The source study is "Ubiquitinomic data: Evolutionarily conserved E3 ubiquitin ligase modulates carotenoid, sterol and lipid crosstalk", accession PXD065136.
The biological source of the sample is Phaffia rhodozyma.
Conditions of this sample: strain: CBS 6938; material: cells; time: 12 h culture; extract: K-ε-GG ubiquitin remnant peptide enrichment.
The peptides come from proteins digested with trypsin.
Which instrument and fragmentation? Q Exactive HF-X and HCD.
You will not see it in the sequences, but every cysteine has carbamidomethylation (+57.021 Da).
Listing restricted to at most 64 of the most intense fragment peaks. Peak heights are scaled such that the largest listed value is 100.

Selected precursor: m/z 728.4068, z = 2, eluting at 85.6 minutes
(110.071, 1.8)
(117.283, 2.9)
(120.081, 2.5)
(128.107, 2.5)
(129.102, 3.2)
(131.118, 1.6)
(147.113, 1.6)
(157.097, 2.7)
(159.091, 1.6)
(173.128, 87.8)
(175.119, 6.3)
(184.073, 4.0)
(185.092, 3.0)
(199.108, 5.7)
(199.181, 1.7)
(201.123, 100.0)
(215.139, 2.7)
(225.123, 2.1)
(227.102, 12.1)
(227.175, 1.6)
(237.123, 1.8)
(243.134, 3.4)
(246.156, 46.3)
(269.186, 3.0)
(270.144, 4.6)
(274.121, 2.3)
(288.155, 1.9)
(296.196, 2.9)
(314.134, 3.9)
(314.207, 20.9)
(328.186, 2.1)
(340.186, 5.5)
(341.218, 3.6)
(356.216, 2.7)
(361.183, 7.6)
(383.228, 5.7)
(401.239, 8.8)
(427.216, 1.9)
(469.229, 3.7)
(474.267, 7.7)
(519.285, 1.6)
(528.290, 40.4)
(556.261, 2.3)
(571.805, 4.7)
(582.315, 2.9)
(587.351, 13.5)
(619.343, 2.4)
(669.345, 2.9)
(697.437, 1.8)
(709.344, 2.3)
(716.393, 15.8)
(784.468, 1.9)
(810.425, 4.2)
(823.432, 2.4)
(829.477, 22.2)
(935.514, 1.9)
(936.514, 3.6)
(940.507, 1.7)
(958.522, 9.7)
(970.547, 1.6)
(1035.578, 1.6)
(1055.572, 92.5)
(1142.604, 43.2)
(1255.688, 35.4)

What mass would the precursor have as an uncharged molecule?
First m/z − 1.00728, then × 2: 1454.799 Da.

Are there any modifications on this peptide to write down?
No modifications to list.

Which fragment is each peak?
{"175.119": "y1", "246.156": "y2", "361.183": "y3", "474.267": "y4", "587.351": "y5", "716.393": "y6", "829.477": "y7", "958.522": "y8", "1055.572": "y9", "528.290": "y9^2+", "1142.604": "y10", "571.805": "y10^2+", "1255.688": "y11", "201.123": "b2", "314.207": "b3", "401.239": "b4", "940.507": "y8-H2O", "519.285": "y9-H2O^2+", "619.343": "y11-H2O^2+", "296.196": "b3-H2O", "383.228": "b4-H2O", "173.128": "a2", "157.097": "SP-CO internal", "185.092": "SP internal", "199.108": "PE-CO internal", "199.181": "LI-CO internal", "215.139": "EL-CO internal", "225.123": "EL-H2O internal", "227.102": "PE internal", "227.175": "LI internal", "243.134": "EL internal", "314.134": "SPE internal", "340.186": "PEL internal", "356.216": "LEL internal", "427.216": "LSPE internal", "469.229": "PELE internal", "582.315": "PELEL internal"}

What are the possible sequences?
- TVLSPELELIDAR | 0.99

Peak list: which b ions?
b2, b3 and b4.

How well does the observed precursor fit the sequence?
From the calculated m/z, 728.4063, an error of +0.7 ppm follows.

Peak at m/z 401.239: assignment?
For m/z 401.239, the assignment is b4: the first 4 residues (TVLS), charge 1+.

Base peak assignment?
mz=201.123; ion=b2; description=the first 2 residues (TV), charge 1+